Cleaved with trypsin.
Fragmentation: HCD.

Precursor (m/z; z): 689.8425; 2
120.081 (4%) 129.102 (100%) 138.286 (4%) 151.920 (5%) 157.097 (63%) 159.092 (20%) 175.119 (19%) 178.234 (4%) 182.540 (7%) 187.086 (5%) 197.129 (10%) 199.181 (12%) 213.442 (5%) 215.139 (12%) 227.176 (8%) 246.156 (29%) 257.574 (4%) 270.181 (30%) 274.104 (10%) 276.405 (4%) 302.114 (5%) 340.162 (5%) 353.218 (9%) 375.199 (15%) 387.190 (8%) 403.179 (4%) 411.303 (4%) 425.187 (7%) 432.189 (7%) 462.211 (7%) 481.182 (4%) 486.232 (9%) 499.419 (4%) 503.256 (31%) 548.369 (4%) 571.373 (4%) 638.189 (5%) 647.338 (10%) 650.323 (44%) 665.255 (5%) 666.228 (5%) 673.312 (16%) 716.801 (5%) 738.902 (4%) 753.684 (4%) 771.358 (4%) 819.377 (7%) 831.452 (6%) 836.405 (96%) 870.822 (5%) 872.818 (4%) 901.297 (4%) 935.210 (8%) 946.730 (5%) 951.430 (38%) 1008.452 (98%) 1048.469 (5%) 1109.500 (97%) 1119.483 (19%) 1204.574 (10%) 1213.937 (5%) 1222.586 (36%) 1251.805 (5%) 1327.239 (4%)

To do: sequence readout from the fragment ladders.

Precursor neutral mass is 1377.670 Da (m/z 689.8425, charge state 2+).

Reading the y ions from the C-terminus, with water plus a proton (19.018) as the start:
y1 175.119: +156.101 = R
y2 246.156: +71.037 = A
y3 375.199: +129.043 = E
y4 503.256: +128.057 = Q
y5 650.323: +147.067 = F
y6 836.405: +186.082 = W
y7 951.430: +115.025 = D
y8 1008.452: +57.022 = G
y9 1109.500: +101.048 = T
y10 1222.586: +113.086 = L/I
Step from the final y ion to the whole peptide (MH+): 156.09 = perhaps R, or G + V (order unknown)

Start at 1.007 (a proton) and follow the b series from the N-terminus:
b(n) 157.097: +156.090 = perhaps R, or G + V (order unknown)
b(n) 270.181: +113.084 = L/I

These steps get as far as [156.090 Da]LTGDWFQEAR, leaving the gaps open. Any L could be I.

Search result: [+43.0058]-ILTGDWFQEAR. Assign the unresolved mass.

156.090: [+43.0058]-I, 156.090 by calculation
Total: 1377.668 Da calculated, 1377.670 Da from the precursor.

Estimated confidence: confident, 99%
Matched peaks: {"Imm-F": 120.081, "a1+": 129.102, "b1+": 157.097, "Imm-W": 159.092, "y1+": 175.119, "LT-H2O internal": 197.129, "LT internal": 215.139, "y2+": 246.156, "b2+": 270.181, "TGD internal": 274.104, "DW internal": 302.114, "b3-H2O+": 353.218, "y3+": 375.199, "LTGD internal": 387.190, "WFQ internal": 462.211, "y4-NH3+": 486.232, "y4+": 503.256, "y5+": 650.323, "y6-NH3+": 819.377, "y6+": 836.405, "y7+": 951.430, "y8+": 1008.452, "y9+": 1109.500, "y10+": 1222.586}